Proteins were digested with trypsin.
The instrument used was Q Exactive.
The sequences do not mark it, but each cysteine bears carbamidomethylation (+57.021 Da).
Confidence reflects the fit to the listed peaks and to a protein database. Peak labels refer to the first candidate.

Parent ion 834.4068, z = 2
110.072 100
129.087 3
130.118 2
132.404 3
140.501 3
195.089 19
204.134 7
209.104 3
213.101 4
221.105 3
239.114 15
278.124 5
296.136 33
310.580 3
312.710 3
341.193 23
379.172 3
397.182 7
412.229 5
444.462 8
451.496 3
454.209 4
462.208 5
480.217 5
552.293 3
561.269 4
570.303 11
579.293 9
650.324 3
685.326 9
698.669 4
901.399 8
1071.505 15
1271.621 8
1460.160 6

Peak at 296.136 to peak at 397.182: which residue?
Observed difference: 101.046. Matching residue: threonine (T). Residue mass: 101.048.

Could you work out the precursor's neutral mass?
The expression (m/z − 1.00728) × 2 evaluates to 1666.799 Da.

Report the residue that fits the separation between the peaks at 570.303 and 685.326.
For a gap of 115.023, the match is aspartate (D), with residue mass 115.027.

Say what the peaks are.
204.13 y2, 341.19 y3, 412.23 y4, 570.30 y6, 685.33 y7, 901.40 y9, 1071.51 y11, 1271.62 y13, 296.14 b3, 397.18 b4, 552.29 y6-H2O, 278.12 b3-H2O, 379.17 b4-H2O, 480.22 b5-H2O, 579.29 b6-H2O, 650.32 b7-H2O, 195.09 internal GH, 209.10 internal AH, 221.11 internal HT-H2O, 239.11 internal HT, 110.07 H immonium

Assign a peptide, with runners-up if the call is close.
1. TGHTTVAVTDDGTAHGK	0.99

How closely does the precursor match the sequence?
theoretical_mz=834.4028; error=+4.8 ppm.

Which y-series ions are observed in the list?
y2, y3, y4, y6, y7, y9, y11 and y13.

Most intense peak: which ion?
Peak m/z 110.072 -> H immonium: the immonium ion of histidine.

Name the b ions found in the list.
b3 and b4.